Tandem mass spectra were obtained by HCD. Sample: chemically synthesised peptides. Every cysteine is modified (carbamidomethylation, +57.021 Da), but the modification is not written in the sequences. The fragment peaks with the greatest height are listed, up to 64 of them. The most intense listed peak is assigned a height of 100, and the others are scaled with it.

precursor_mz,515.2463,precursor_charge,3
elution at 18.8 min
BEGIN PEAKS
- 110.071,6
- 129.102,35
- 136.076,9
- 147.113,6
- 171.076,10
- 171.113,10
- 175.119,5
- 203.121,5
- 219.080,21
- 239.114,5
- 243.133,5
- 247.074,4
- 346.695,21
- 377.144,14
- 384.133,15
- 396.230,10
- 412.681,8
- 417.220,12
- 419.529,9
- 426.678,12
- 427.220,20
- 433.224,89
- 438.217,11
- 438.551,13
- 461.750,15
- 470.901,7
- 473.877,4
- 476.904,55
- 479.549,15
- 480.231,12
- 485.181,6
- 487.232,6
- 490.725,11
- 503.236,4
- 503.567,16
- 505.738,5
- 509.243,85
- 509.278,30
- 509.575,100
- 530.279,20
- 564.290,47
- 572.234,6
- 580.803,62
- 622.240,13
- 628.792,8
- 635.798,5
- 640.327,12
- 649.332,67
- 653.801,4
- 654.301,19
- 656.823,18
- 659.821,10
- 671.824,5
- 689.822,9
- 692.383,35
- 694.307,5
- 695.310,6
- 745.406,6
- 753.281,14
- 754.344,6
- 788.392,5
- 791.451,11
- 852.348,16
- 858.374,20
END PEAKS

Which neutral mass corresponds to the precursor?
From (m/z − 1.00728) × 3 we get 1542.717 Da.

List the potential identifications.
DMHTHMVKFNQR - 0.99

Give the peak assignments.
110.071,Imm-H
175.119,y1
219.080,a2
239.114,int. HT
247.074,b2
346.695,y5 2+
377.144,b6 2+
384.133,b3
396.230,y6 2+
417.220,y3
426.678,b7 2+
433.224,y10 3+
461.750,y7 2+
476.904,y11 3+
485.181,b4
490.725,b8 2+
509.243,prec-H2O 3+
509.575,prec-NH3 3+
530.279,y8 2+
564.290,y4
580.803,y9 2+
622.240,b5
640.327,y10-H2O 2+
649.332,y10 2+
692.383,y5
753.281,b6
791.451,y6
852.348,b7